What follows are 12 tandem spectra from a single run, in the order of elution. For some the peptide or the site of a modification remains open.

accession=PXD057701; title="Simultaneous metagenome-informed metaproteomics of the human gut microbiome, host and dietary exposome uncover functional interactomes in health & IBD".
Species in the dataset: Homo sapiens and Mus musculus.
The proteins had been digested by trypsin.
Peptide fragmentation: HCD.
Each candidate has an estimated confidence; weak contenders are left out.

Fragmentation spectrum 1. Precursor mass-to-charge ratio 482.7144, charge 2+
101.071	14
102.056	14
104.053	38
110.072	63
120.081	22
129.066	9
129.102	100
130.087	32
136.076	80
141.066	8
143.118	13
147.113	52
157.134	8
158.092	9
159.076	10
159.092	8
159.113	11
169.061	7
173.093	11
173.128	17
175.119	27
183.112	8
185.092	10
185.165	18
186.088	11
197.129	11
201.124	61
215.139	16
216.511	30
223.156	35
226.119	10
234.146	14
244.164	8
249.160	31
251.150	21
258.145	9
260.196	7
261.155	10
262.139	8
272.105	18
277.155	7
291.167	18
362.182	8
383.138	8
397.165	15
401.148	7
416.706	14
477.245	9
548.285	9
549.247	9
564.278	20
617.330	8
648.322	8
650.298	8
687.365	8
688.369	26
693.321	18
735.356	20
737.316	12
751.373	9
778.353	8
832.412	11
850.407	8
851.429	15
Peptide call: C[Pyro-carbamidomethyl]KESWGSK
Probability: 75%
Neutral mass: 963.414 Da
Peak labels:
- immonium E, 102.056
- y1-H2O, 129.102
- y1-NH3, 130.087
- y1, 147.113
- immonium W, 159.092
- y2, 234.146
- b2, 272.105
- y3, 291.167
- b3-H2O, 383.138
- b3, 401.148
- y4, 477.245
- y5, 564.278
- y6, 693.321

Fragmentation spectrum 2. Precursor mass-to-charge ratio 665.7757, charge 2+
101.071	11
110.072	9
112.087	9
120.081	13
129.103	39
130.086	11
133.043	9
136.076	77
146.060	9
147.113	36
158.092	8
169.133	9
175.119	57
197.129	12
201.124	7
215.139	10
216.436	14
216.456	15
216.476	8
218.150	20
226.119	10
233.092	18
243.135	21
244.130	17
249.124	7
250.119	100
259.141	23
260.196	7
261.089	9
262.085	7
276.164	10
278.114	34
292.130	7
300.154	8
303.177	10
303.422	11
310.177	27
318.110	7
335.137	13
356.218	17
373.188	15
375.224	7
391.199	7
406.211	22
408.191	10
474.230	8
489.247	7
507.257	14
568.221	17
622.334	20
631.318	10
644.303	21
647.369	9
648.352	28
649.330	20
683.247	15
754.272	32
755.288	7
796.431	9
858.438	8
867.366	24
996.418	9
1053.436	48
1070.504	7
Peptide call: NYGELADC[Carbamidomethyl]C[Carbamidomethyl]TK
Probability: 99%
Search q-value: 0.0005; Neutral mass: 1329.537 Da; Peptide ends: one end was not made by the enzyme
Peak labels:
- y1-H2O, 129.103
- y1-NH3, 130.086
- immonium C(cam), 133.043
- immonium Y, 136.076
- y1, 147.113
- a2, 250.119
- b2-NH3, 261.089
- b2, 278.114
- internal GEL, 300.154
- b3-NH3, 318.110
- b3, 335.137
- y3, 408.191
- y4, 568.221
- y5, 683.247
- y6, 754.272
- y7, 867.366
- y8, 996.418
- y9, 1053.436

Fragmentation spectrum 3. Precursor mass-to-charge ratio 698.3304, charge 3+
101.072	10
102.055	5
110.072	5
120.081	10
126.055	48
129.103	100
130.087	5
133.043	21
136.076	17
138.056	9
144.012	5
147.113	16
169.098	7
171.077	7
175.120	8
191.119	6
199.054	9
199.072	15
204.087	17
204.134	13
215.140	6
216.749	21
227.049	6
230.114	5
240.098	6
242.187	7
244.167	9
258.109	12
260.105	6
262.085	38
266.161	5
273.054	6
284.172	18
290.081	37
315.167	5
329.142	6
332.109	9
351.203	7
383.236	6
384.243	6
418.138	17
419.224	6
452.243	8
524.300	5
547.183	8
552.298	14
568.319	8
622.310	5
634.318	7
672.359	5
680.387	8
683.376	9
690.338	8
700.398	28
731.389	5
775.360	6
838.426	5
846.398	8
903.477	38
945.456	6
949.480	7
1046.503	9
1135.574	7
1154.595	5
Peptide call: C[Carbamidomethyl]EQEASEDLKPALTGN[HexNAc]K
Probability: 35%
Neutral mass: 2091.969 Da
Peak labels:
- immonium Q, 101.072
- immonium E, 102.055
- y1-H2O, 129.103
- y1-NH3, 130.087
- a1, 133.043
- y1, 147.113
- a2, 262.085
- b2, 290.081
- internal SED, 332.109
- b3, 418.138
- y7++, 452.243
- b4, 547.183
- y4, 622.310
- y14++, 838.426
- y7, 903.477

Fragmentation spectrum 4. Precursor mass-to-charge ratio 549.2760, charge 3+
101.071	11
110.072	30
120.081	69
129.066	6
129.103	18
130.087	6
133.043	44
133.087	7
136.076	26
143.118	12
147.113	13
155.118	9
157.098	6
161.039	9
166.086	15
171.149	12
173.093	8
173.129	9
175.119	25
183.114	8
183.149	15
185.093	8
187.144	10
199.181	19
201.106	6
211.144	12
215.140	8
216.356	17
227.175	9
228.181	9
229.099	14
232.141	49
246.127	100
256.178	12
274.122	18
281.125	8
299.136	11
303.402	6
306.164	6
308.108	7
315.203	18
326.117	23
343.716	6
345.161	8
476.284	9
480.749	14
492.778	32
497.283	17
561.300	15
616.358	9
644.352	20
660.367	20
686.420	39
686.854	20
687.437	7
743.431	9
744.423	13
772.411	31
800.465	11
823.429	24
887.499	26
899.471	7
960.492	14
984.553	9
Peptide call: C[Carbamidomethyl]LANGGLHYVTLDGR
Probability: 99%
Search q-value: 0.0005; Neutral mass: 1644.806 Da; Peptide ends: one end was not made by the enzyme
Peak labels:
- immonium H, 110.072
- a1, 133.043
- immonium Y, 136.076
- y1, 175.119
- y2, 232.141
- a2, 246.127
- b2, 274.122
- b3, 345.161
- y8++, 480.749
- y5, 561.300
- y6, 660.367
- y13++, 686.854
- y7, 823.429
- y8, 960.492

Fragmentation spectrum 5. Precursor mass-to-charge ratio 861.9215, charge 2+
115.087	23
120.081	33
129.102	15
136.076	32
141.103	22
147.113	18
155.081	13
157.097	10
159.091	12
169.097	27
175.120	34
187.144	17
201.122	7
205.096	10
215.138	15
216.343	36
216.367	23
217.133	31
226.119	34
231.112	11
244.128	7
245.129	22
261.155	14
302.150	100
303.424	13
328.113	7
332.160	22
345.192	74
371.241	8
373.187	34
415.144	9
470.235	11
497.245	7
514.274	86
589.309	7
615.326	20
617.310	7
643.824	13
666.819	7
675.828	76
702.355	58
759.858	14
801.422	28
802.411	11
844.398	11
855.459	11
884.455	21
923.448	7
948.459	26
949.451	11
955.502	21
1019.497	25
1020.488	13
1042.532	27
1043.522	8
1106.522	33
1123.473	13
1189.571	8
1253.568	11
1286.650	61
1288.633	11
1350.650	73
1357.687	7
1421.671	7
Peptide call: none found
Neutral mass: 1721.828 Da

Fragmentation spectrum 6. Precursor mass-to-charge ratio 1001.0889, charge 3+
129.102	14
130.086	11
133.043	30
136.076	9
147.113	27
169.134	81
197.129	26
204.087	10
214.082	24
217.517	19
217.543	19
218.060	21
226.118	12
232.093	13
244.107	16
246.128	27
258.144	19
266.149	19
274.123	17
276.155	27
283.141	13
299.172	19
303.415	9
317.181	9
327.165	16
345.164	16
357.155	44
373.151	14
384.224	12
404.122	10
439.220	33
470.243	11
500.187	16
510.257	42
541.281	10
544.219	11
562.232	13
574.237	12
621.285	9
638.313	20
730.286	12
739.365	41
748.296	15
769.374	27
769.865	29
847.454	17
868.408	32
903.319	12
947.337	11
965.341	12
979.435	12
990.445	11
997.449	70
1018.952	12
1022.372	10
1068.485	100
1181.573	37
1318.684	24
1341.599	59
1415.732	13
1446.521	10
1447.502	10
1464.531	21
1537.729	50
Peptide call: GSSLGC[Carbamidomethyl]GEGC[Carbamidomethyl]GPQGC[Carbamidomethyl]PVC[Carbamidomethyl]LAEETQAYEK
Probability: 99%
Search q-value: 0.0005; Neutral mass: 3000.245 Da; Peptide ends: one end was not made by the enzyme
Peak labels:
- y1-H2O, 129.102
- y1-NH3, 130.086
- immonium C(cam), 133.043
- immonium Y, 136.076
- y1, 147.113
- internal PV-CO, 169.134
- internal PV, 197.129
- b3-H2O, 214.082
- internal GC[Carbamidomethyl], 218.060
- internal PQ, 226.118
- b3, 232.093
- internal C[Carbamidomethyl]L-CO, 246.128
- y2-H2O, 258.144
- internal C[Carbamidomethyl]L, 274.123
- y2, 276.155
- internal GPQ, 283.141
- b4-H2O, 327.165
- internal GC[Carbamidomethyl]GE, 404.122
- y3, 439.220
- internal PVC[Carbamidomethyl]L, 470.243
- y4, 510.257
- internal PVC[Carbamidomethyl]LA, 541.281
- b6-H2O, 544.219
- b6, 562.232
- y5-NH3, 621.285
- y5, 638.313
- b8-H2O, 730.286
- y6, 739.365
- b8, 748.296
- y13++, 769.374
- y7, 868.408
- b10-H2O, 947.337
- b10, 965.341
- y8-H2O, 979.435
- y17++, 990.445
- y8, 997.449
- y18++, 1018.952
- b11, 1022.372
- y9, 1068.485
- y10, 1181.573
- y11, 1341.599
- b15-H2O, 1446.521
- b15-NH3, 1447.502
- b15, 1464.531
- y13, 1537.729

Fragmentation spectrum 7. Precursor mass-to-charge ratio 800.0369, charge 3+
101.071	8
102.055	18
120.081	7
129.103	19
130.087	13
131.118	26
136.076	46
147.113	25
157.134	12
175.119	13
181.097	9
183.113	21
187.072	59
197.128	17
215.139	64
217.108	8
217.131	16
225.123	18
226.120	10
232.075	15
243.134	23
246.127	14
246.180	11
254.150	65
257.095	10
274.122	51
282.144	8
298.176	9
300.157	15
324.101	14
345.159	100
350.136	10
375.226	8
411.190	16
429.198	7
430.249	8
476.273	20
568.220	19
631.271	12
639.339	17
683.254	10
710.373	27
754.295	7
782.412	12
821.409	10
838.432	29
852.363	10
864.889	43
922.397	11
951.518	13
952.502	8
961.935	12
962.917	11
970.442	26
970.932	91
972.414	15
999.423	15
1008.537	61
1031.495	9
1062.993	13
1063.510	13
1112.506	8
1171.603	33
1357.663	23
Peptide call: LC[Carbamidomethyl]AIPN[Deamidated]LRENYGELADC[Carbamidomethyl]C[Carbamidomethyl]TK
Probability: 85%
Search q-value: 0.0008; Neutral mass: 2397.089 Da
Peak labels:
- immonium E, 102.055
- y1-H2O, 129.103
- y1-NH3, 130.087
- immonium Y, 136.076
- y1, 147.113
- a2, 246.127
- b2, 274.122
- internal GEL-H2O, 282.144
- internal GEL, 300.157
- b3, 345.159
- internal YGE, 350.136
- internal ELAD, 429.198
- y4, 568.220
- y5, 683.254
- y6, 754.295
- y14++, 864.889
- y15++, 922.397
- y16-H2O++, 961.935
- y16++, 970.932
- y18++, 1062.993

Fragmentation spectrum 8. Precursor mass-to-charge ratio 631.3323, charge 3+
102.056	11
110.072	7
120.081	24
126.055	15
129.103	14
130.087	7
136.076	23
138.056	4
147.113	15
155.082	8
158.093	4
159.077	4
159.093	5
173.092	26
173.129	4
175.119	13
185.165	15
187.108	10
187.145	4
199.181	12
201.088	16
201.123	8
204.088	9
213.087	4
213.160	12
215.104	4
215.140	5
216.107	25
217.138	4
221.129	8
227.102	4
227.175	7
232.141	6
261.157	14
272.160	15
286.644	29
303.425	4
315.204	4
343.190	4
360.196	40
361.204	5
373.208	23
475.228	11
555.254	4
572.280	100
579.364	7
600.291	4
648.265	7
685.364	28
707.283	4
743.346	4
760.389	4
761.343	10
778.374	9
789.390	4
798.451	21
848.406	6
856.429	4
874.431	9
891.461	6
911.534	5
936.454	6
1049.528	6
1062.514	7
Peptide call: YTGN[HexNAc]ASALLILPDQGR
Probability: 60%
Lower-ranked matches: YTGNAS[HexNAc]ALLILPDQGR - 15%; YT[HexNAc]GNASALLILPDQGR - 10%
Neutral mass: 1890.975 Da
Peak labels, taking the likeliest candidate:
- immonium Y, 136.076
- y1-NH3, 158.093
- y1, 175.119
- y2, 232.141
- internal SAL, 272.160
- y5++, 286.644
- y3, 360.196
- y4, 475.228
- y5-NH3, 555.254
- y5, 572.280
- y6, 685.364
- y7, 798.451
- y8, 911.534

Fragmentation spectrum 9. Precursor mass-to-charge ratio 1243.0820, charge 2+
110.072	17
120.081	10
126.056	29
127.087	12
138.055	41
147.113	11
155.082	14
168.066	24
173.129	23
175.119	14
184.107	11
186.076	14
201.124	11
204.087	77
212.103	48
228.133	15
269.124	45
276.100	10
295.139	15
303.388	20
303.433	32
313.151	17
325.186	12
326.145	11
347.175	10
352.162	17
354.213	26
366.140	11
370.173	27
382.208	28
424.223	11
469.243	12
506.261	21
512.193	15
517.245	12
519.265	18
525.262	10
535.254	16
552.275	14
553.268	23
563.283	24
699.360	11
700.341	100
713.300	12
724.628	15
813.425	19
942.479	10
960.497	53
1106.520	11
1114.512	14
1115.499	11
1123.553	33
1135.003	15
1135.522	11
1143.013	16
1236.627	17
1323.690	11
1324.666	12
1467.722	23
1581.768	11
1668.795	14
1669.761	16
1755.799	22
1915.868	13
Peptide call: SLGPNTC[Carbamidomethyl]SSNGSSLYFIHGPNLY
Probability: 99%
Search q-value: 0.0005; Neutral mass: 2484.149 Da; Peptide ends: one end was not made by the enzyme
Peak labels:
- immonium H, 110.072
- immonium F, 120.081
- internal GP-CO, 127.087
- internal GP, 155.082
- a2, 173.129
- internal PN-CO, 184.107
- b2, 201.124
- internal PN, 212.103
- internal NL, 228.133
- internal GPN, 269.124
- internal PNT-H2O, 295.139
- internal PNT, 313.151
- internal PNL, 325.186
- internal GPNT, 370.173
- internal LGPN, 382.208
- internal LYF, 424.223
- b5, 469.243
- y4, 506.261
- b6-H2O, 552.275
- b6-NH3, 553.268
- y5, 563.283
- y6, 700.341
- b7-NH3, 713.300
- y7, 813.425
- y8, 960.497
- y9-NH3, 1106.520
- y20++, 1114.512
- y9, 1123.553
- y21++, 1143.013
- y10, 1236.627
- y11, 1323.690
- y13, 1467.722
- y14, 1581.768
- y15, 1668.795
- y16, 1755.799
- y17, 1915.868

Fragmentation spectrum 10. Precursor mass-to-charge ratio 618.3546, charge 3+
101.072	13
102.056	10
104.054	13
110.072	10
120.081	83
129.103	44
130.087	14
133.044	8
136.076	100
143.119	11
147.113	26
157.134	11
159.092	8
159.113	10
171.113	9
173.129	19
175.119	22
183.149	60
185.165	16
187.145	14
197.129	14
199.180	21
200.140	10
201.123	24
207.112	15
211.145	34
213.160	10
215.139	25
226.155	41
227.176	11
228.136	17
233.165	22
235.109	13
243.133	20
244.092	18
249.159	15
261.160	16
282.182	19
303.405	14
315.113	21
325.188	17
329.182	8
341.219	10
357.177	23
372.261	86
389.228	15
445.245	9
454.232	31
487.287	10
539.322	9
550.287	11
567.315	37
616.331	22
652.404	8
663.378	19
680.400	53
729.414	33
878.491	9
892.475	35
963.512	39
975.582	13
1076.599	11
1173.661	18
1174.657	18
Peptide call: PLNELLPLAYIEDPKK
Probability: 99%
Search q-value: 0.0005; Neutral mass: 1852.042 Da
Peak labels:
- immonium E, 102.056
- y1-H2O, 129.103
- y1-NH3, 130.087
- immonium Y, 136.076
- y1, 147.113
- a2, 183.149
- internal LL-CO, 199.180
- internal LN-CO, 200.140
- internal AY-CO, 207.112
- b2, 211.145
- internal EL-CO, 215.139
- internal PK, 226.155
- internal LL, 227.176
- internal LN, 228.136
- internal AY, 235.109
- internal EL, 243.133
- internal NE, 244.092
- internal PLA, 282.182
- b3, 325.188
- internal LNE, 357.177
- y3, 372.261
- internal PLAY, 445.245
- b4, 454.232
- y4, 487.287
- a5, 539.322
- b5-NH3, 550.287
- b5, 567.315
- y5, 616.331
- a6, 652.404
- b6-NH3, 663.378
- b6, 680.400
- y6, 729.414
- y7, 892.475
- y8, 963.512
- y9, 1076.599
- y10, 1173.661
- y10 M+1, 1174.657

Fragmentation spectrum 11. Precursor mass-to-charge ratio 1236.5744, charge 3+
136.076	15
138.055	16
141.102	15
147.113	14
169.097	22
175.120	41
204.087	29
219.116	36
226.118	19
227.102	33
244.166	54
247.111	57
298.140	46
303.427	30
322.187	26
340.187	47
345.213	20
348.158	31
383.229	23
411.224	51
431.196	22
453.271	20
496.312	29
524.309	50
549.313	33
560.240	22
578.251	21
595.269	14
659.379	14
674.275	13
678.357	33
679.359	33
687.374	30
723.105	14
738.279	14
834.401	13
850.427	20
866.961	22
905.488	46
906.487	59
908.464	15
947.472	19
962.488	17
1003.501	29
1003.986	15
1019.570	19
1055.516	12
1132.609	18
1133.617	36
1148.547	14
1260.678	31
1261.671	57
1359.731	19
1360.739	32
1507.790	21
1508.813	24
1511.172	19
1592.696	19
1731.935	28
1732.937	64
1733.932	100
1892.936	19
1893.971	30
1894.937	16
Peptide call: APELLYYAEQYNEILTQC[Carbamidomethyl]C[Carbamidomethyl]AEADKESC[Carbamidomethyl]LTPK
Probability: 90%
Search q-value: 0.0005; Neutral mass: 3706.701 Da; Peptide ends: one end was not made by the enzyme
Peak labels:
- immonium Y, 136.076
- a2, 141.102
- y1, 147.113
- b2, 169.097
- y2, 244.166
- b3, 298.140
- internal PEL, 340.187
- y3, 345.213
- a4, 383.229
- b4, 411.224
- internal PELL, 453.271
- a5, 496.312
- b5, 524.309
- a6, 659.379
- b6, 687.374
- y7, 834.401
- b7, 850.427
- y8, 962.488
- y10, 1148.547
- y25++, 1511.172
- y26++, 1592.696
- b16-NH3, 1894.937

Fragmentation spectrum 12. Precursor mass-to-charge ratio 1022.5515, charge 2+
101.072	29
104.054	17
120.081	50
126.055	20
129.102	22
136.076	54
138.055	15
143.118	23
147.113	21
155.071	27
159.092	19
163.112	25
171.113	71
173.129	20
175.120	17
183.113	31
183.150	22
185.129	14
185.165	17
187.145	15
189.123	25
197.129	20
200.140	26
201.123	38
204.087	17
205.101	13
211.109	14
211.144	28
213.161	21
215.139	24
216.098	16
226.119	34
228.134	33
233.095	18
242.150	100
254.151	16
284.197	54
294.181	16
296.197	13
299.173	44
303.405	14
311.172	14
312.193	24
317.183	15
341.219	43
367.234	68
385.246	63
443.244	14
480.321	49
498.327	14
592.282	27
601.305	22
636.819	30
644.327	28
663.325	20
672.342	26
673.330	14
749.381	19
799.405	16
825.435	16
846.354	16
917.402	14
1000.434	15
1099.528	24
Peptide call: AVLTIDETGTEAAAATVLQVA
Probability: 90%
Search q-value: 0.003; Neutral mass: 2043.088 Da; Peptide ends: one end was not made by the enzyme
Peak labels:
- immonium Q, 101.072
- a2, 143.118
- b2, 171.113
- y2, 189.123
- b3, 284.197
- y3-H2O, 299.173
- y3, 317.183
- internal VLQ, 341.219
- b4-H2O, 367.234
- b4, 385.246
- b5-H2O, 480.321
- b5, 498.327
- b8-H2O, 825.435